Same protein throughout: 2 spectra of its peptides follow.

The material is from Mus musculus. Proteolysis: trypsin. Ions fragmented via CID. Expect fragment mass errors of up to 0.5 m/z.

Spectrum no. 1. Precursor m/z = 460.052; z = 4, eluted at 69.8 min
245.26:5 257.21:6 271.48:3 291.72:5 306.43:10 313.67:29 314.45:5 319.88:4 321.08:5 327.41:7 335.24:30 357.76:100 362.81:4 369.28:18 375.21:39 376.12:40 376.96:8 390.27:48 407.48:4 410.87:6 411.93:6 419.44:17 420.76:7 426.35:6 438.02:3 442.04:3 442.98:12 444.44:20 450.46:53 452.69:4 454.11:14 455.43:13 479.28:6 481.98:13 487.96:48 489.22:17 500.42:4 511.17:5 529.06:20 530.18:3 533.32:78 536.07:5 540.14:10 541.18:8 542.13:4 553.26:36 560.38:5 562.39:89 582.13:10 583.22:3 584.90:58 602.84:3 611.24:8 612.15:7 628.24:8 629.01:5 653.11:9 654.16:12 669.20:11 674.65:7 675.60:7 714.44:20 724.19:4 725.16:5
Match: [TMT6plex]-PLAASPK[TMT6plex]PGALK[TMT6plex]
Confidence: 99%
Fragment ions: 357.76 y5^2 or y6^3, 562.39 b7^2, 584.90 y7^2, 390.27 y7^3, 376.12 y1, 714.44 y5, 419.44 y8^3, 489.22 y2, 455.43 parent-H2O^4, 442.98 y9^3, 669.20 b5, 582.13 b4, 611.24 b8^2, 376.96 y1+i, 560.38 y3, 511.17 b3, 583.22 b4+i

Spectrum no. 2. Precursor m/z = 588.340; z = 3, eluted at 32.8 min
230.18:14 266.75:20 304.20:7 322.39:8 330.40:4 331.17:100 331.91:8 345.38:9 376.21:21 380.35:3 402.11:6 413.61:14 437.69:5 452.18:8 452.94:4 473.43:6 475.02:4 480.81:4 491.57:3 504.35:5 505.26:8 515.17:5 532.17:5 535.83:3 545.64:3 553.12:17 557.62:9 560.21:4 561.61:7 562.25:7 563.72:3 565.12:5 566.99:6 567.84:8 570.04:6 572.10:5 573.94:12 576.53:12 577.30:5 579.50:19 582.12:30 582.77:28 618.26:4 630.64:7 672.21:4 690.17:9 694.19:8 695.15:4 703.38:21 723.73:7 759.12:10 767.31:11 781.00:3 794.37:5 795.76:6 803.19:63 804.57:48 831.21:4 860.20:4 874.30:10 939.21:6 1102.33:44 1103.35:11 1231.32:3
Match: [TMT6plex]-SSQSALALDERK[TMT6plex]
Confidence: 99%
Fragment ions: 331.17 y3^2, 803.19 b6, 1102.33 b9, 582.12 parent-H2O^3, 376.21 y1, 266.75 y2^2 or b3^2, 1103.35 b9+i, 874.30 b7, 759.12 y4-NH3, 690.17 b5, 694.19 b11^2, 723.73 y11^2, 402.11 b6^2, 437.69 b7^2, 672.21 b5-H2O, 480.81 y6^2

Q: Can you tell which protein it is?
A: Microtubule-associated protein 1B (Map1b, P14873).